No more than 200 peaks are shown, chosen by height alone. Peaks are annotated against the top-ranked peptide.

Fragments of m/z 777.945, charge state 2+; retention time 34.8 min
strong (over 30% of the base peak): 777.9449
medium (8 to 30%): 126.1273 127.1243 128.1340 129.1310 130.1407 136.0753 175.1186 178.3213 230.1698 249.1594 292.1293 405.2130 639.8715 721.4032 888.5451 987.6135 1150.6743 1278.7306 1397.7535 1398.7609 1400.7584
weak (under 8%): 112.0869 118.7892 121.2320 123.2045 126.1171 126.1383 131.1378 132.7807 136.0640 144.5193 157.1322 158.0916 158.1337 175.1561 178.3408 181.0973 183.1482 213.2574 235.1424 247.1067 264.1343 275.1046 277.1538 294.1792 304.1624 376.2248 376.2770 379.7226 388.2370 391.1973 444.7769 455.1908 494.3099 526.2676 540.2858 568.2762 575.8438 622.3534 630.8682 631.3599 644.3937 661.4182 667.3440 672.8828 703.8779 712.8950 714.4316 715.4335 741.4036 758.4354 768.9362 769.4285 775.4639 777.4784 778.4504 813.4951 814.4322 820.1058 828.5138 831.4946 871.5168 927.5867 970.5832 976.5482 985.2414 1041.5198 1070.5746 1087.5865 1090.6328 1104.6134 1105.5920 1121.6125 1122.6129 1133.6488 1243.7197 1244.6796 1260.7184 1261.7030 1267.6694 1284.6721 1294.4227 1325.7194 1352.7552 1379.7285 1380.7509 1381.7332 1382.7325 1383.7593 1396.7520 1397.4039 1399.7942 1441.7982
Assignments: 175.12 [y1+] | 304.16 [y2+] | 661.42 [y3+] | 775.46 [y4+] | 888.55 [y5+] | 444.78 [y5++] | 987.61 [y6+] | 494.31 [y6++] | 1150.67 [y7+] | 575.84 [y7++] | 1278.73 [y8+] | 639.87 [y8++] | 1441.80 [y9+] | 721.40 [y9++] | 277.15 [b2+] | 405.21 [b3+] | 568.28 [b4+] | 667.34 [b5+] | 158.09 [y1-NH3+] | 644.39 [y3-NH3+] | 758.44 [y4-NH3+] | 871.52 [y5-NH3+] | 970.58 [y6-NH3+] | 1133.65 [y7-NH3+] | 1260.72 [y8-H2O+] | 1261.70 [y8-NH3+] | 630.87 [y8-H2O++] | 631.36 [y8-NH3++] | 712.90 [y9-NH3++] | 249.16 [a2+] | 768.94 [parent-H2O++] | 769.43 [parent-NH3++] | 777.94 [parent++] | 264.13 [internal-YQ-CO] | 292.13 [internal-YQ] | 376.22 [internal-YVI] | 391.20 [internal-QYV] | 455.19 [internal-YQY] | 714.43 [internal-INK(tmt)E] | 112.09 [Imm-R-NH3] | 136.08 [Imm-Y] | 230.17 [intact tag] | 126.12 [reporter ion] | 126.13 [reporter ion] | 127.12 [reporter ion] | 128.13 [reporter ion] | 129.13 [reporter ion] | 130.14 [reporter ion] | 131.14 [reporter ion] | 778.45 [parent++ isotope]
Call: IYQYVINK(tmt)ER 99%
PTMs: a TMT 6/10/11-plex tag on K8; Monoisotopic mass: 1553.8769 Da; Bonds covered: 9 of 9; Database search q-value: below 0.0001; Taxon: Homo sapiens; Observed mass: 1553.875 Da; Order not shown by the fragments: none

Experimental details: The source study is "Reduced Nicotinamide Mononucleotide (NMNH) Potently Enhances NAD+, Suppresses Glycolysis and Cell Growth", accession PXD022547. Organism of origin: Homo sapiens. Experimental condition: material: cultured cells. The protease used was trypsin. The fragmentation method was HCD, and the measurements were made on Orbitrap Fusion Lumos.